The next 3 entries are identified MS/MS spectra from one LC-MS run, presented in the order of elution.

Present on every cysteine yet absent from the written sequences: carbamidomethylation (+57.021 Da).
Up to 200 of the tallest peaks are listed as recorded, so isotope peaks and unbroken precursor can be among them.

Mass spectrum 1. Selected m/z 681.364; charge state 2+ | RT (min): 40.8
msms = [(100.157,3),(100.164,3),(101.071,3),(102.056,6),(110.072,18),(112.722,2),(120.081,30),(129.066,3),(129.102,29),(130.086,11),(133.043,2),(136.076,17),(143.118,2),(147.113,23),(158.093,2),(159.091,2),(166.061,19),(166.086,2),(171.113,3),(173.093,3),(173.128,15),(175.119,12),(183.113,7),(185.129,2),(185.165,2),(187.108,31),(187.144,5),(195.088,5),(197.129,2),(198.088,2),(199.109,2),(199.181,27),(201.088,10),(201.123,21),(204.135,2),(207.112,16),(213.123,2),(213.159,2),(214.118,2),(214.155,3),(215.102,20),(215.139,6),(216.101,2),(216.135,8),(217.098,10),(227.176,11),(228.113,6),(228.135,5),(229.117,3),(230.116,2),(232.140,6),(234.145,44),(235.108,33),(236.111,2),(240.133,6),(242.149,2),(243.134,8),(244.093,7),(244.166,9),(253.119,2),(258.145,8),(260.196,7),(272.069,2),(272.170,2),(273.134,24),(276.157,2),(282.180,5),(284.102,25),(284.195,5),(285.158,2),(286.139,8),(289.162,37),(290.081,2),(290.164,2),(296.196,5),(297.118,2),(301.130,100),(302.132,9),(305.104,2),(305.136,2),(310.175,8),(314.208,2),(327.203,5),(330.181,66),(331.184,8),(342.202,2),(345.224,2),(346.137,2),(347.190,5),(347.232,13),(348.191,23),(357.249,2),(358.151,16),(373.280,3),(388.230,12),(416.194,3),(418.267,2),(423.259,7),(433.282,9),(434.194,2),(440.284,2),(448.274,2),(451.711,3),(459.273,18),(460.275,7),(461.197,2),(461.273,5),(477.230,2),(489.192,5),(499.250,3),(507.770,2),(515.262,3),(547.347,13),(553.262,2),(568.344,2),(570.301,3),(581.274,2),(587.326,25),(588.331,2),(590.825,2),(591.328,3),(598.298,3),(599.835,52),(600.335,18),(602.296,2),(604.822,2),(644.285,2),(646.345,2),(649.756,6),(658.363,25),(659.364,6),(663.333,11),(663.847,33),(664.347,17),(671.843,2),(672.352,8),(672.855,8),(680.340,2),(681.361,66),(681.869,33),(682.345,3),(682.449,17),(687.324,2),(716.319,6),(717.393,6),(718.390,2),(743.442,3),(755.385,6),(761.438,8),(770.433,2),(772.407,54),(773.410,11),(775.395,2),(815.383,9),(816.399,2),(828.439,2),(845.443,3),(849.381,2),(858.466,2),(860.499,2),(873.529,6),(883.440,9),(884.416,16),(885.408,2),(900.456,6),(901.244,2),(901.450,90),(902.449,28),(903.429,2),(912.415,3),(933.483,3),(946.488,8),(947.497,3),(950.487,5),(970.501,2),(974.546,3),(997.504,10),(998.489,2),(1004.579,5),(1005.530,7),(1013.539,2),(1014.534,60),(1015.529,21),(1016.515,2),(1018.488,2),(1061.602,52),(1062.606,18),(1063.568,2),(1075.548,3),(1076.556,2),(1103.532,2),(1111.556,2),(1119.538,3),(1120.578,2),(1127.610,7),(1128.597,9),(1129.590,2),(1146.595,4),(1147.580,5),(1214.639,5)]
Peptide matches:
1) FSIIQ(deam)NAQAVGGR (0.99)
From protein: transketolase (PSYICH_LOCUS14143, A0A9P0DD90); Measured neutral mass: 1360.713 Da; Stretches of unproven order: Q8-A9
Assigned peaks:
101.071 immonium Q
120.081 immonium F
158.093 y1-NH3+
175.119 y1+
207.112 a2+
214.118 VGG internal
217.098 b2-H2O+
228.135 AVG internal
232.140 y2+
235.108 b2+
236.111 b2+ 13C
285.158 AVGG internal
289.162 y3+
290.164 y3+ 13C
296.196 SII-H2O internal
314.208 SII internal
330.181 b3-H2O+
331.184 b3-H2O+ 13C
348.191 b3+
388.230 y4+
433.282 a4+
461.273 b4+
507.770 y10++
570.301 y6-NH3+
587.326 y6+
588.331 y6+ 13C
658.363 y7+
659.364 y7+ 13C
672.352 precursor-H2O++
672.855 precursor-H2O++ 13C
681.361 precursor++
681.869 precursor++ 13C
755.385 y8-NH3+
772.407 y8+
773.410 y8+ 13C
775.395 b7+
884.416 y9-NH3+
901.450 y9+
902.449 y9+ 13C
997.504 y10-NH3+
1014.534 y10+
1015.529 y10+ 13C
1127.610 y11+
1214.639 y12+

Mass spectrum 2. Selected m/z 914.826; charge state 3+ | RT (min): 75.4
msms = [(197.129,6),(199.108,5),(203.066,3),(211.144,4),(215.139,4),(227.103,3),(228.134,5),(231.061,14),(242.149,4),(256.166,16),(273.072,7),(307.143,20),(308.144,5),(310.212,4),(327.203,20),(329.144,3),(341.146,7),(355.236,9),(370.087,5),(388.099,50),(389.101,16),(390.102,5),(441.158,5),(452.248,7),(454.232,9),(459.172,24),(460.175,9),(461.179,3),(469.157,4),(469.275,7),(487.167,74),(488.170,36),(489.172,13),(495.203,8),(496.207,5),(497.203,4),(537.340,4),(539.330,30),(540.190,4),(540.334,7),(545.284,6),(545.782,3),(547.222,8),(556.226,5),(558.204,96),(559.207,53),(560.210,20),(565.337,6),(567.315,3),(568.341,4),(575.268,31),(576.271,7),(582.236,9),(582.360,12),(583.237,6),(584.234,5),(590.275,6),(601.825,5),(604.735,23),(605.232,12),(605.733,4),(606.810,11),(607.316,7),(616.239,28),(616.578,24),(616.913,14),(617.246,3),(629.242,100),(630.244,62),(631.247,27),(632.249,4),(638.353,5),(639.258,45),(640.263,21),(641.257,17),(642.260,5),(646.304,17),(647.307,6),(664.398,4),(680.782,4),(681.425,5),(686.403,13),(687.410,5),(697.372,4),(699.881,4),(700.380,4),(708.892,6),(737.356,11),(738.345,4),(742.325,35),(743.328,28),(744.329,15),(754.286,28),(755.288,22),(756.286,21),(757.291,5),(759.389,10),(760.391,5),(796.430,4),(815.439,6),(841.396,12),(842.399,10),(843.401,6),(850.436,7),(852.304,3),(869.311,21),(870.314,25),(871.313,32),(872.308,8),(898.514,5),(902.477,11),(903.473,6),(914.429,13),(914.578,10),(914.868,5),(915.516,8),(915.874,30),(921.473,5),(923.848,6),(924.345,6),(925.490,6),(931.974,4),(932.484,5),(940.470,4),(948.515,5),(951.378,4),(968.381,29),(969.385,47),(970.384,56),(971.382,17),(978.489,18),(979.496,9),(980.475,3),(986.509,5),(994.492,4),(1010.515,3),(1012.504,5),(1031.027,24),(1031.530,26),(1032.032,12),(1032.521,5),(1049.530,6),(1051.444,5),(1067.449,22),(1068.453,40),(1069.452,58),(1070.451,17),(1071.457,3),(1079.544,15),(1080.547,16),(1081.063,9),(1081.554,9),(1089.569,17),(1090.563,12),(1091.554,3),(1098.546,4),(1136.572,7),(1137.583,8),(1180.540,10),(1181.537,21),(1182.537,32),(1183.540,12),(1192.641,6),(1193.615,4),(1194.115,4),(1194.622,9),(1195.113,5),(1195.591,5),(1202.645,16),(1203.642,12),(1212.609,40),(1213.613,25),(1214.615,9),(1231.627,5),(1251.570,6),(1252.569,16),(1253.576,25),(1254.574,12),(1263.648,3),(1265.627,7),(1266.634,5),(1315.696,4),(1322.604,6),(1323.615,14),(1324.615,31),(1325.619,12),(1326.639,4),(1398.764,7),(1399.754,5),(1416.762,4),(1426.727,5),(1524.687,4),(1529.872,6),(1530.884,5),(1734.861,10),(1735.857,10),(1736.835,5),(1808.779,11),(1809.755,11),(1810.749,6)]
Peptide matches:
1) KLVINENYDIITLPENILAPTDDK as its M+1 isotope (0.90)
From protein: Troponin I (PSYICH_LOCUS2233, A0A9P0G3I4); Measured neutral mass: 2741.456 Da (M+1 peak); Stretches of unproven order: K1-D9, I11-T12, P14-E15, N16-I17, P20-K24
Assigned peaks:
545.284 b9++
545.782 b9++ 13C
575.268 y5+
576.271 y5+ 13C
601.825 b10++
606.810 y11++
607.316 y11++ 13C
646.304 y6+
647.307 y6+ 13C
699.881 b12-H2O++
700.380 b12-NH3++
708.892 b12++
759.389 y7+
760.391 y7+ 13C
986.509 y9+
1089.569 b9+
1090.563 b9+ 13C
1098.546 y10-NH3+
1195.591 y11-NH3+
1202.645 b10+
1203.642 b10+ 13C
1212.609 y11+
1213.613 y11+ 13C
1214.615 y11+ 13C2
1398.764 b12-H2O+
1416.762 b12+
1529.872 b13+
1530.884 b13+ 13C

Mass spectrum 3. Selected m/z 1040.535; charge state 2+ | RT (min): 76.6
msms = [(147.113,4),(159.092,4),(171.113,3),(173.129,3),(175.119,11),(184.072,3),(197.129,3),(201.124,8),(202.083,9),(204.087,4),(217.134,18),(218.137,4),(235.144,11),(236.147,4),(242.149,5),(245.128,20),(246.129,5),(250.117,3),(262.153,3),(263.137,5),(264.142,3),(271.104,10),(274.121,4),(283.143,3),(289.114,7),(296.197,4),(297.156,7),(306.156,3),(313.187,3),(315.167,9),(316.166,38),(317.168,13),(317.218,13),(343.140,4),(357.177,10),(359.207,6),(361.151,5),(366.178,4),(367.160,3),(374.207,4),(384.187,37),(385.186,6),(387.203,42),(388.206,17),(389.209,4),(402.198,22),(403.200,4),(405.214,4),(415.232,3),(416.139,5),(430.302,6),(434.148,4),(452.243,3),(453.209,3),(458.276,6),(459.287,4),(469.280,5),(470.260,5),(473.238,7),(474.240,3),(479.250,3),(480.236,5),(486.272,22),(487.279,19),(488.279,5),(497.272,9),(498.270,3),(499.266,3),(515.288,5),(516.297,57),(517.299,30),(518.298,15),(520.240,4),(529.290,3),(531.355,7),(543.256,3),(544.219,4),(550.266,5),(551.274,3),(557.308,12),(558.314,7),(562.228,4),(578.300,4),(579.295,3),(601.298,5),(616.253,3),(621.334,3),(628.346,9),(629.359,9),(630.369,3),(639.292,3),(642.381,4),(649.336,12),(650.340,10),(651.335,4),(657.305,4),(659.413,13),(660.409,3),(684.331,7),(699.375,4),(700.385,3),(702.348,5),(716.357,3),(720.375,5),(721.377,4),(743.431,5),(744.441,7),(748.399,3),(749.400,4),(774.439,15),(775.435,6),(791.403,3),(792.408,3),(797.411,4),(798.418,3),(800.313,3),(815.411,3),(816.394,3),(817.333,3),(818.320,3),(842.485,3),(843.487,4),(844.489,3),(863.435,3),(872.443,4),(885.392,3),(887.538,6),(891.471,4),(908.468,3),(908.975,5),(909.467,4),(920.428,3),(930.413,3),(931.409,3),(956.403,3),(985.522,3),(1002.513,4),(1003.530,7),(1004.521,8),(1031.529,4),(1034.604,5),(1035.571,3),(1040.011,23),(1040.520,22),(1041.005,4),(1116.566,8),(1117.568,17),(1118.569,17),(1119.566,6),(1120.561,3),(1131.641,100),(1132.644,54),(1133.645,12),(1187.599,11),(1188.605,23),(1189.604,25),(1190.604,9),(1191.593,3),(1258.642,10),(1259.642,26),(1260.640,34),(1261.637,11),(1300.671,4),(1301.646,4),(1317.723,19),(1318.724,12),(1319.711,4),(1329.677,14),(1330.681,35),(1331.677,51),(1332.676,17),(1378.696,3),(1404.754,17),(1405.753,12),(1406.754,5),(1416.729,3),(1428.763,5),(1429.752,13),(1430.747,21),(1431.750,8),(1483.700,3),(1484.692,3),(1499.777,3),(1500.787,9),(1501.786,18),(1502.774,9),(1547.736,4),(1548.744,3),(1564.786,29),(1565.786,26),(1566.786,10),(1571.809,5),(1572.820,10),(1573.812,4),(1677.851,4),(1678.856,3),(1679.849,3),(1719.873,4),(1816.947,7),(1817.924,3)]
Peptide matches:
1) ISNSICSWPFIDQTIGLK as its M+1 isotope (0.99)
From protein: Vitellogenin domain-containing protein (PSYICH_LOCUS4632, A0A9P0G871); Measured neutral mass: 2079.055 Da (M+1 peak); Stretches of unproven order: I1-S2, P9-I11, G16-L17
Assigned peaks:
147.113 y1+
159.092 immonium W
173.129 a2+
201.124 b2+
271.104 SNS-H2O internal
289.114 SNS internal
297.156 b3-H2O+
315.167 b3+
317.218 y3+
357.177 IDQ internal
374.207 a4+
384.187 b4-H2O+
385.186 b4-H2O+ 13C
402.198 b4+
403.200 b4+ 13C
416.139 CSW-H2O internal
430.302 y4+
434.148 CSW internal
473.238 PFID internal
474.240 PFID internal 13C
497.272 b5-H2O+
515.288 b5+
531.355 y5+
601.298 PFIDQ internal
642.381 y6-NH3+
657.305 b6-H2O+
659.413 y6+
702.348 PFIDQT internal
774.439 y7+
930.413 b8-H2O+
931.409 b8-NH3+
1031.529 precursor-NH3++
1131.641 y10+
1132.644 y10+ 13C
1133.645 y10+ 13C2
1317.723 y11+
1318.724 y11+ 13C
1404.754 y12+
1405.753 y12+ 13C
1406.754 y12+ 13C2
1564.786 y13+
1565.786 y13+ 13C
1566.786 y13+ 13C2
1677.851 y14+
1678.856 y14+ 13C
1679.849 y14+ 13C2

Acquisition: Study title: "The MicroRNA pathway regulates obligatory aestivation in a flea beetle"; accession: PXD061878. The sample derives from Psylliodes chrysocephalus. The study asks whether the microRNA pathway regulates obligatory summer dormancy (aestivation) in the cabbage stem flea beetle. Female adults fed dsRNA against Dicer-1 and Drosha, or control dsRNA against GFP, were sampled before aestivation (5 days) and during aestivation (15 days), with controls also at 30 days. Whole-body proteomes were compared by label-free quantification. Recorded for this sample: material: whole body, adult females (pool of 4). Enzymatic digestion was performed using trypsin. Instrument = Q Exactive; fragmentation = HCD.